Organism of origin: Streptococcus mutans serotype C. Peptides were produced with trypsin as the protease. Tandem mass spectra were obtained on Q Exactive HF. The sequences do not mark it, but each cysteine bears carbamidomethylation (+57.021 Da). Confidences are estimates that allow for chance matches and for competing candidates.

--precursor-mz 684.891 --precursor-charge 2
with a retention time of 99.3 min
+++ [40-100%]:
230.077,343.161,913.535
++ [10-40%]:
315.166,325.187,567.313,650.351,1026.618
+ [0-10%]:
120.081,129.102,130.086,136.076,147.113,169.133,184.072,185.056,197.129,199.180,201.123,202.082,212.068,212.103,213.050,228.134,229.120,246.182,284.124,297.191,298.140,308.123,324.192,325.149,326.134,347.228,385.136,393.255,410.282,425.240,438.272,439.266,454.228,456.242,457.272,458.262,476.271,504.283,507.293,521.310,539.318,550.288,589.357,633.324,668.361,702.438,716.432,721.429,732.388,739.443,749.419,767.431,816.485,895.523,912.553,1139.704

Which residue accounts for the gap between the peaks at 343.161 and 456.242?
They sit 113.081 apart, and that matches leucine or isoleucine (L/I) (residue mass 113.084).

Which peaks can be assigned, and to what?
y1 +K = 147.113, y2 +V = 246.182, y3 +T = 347.228, y4 +E = 476.271, y5 +L = 589.357, y6 +L = 702.438, y7 +N = 816.485, y8 +P = 913.535, y8 2+ = 457.272, y9 +I = 1026.618, y10 +L = 1139.704, b2 +ND = 230.077, b3 +L = 343.161, b4 +I = 456.242, y1-H2O = 129.102, y1-NH3 = 130.086, y4-H2O = 458.262, y8-H2O = 895.523, b2-H2O = 212.068, b2-NH3 = 213.050, b3-H2O = 325.149, b3-NH3 = 326.134, a2 = 202.082, a3 = 315.166, internal TV = 201.123, internal PN = 212.103, internal NL = 228.134, internal DL = 229.120, internal IPN = 325.187, internal LIPN = 438.272, internal PNLLE = 567.313, internal PNLLET = 668.361

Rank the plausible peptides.
NDLIPNLLETVK - near certain

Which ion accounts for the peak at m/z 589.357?
The ion observed at m/z 589.357 is y5. It represents the last 5 residues (LETVK), charge 1+.